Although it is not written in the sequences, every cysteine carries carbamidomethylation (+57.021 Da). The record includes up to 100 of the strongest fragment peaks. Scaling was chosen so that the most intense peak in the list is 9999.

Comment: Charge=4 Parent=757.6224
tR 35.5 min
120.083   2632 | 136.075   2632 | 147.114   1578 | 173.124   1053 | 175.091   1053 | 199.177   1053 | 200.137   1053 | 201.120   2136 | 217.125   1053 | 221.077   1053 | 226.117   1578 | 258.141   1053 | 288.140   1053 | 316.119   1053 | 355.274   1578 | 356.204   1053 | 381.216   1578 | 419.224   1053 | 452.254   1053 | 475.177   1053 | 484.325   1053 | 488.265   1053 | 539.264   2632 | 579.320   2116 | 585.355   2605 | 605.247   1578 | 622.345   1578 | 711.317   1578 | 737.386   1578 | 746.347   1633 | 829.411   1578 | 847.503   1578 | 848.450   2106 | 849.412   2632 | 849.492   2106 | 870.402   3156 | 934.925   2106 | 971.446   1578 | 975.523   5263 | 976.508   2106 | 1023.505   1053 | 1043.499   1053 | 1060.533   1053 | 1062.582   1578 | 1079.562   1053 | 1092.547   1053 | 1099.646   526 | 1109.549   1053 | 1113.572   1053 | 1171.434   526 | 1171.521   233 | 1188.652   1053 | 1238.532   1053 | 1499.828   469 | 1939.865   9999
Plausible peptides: {"KLIETFNEIAEDQEQFDKFYSAFSK": "very likely, 90%"}
PTMs: none
Mass error: +1.8 ppm
Intensity explained: 45%
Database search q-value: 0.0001
Measured neutral mass: 3026.460 Da
Assignments:
y1: 147.11
y3: 381.22
y4: 452.25
y7: 849.41
y9: 1092.55
y14++: 870.40
y15++: 934.93
y16: 1939.87
b3: 355.27
b4: 484.33
b5: 585.36
b8: 975.52
b8++: 488.27
internal AED: 316.12
imm. F: 120.08
imm. Y: 136.08

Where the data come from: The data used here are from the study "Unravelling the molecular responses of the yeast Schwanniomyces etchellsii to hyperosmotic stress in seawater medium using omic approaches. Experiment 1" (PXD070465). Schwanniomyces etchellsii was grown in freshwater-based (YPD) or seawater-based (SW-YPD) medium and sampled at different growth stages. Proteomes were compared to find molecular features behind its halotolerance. The sample: organism: Schwanniomyces etchellsii; strain: CECT 11406; material: yeast cells. The proteins had been digested by trypsin. MS instrument: TripleTOF 6600+.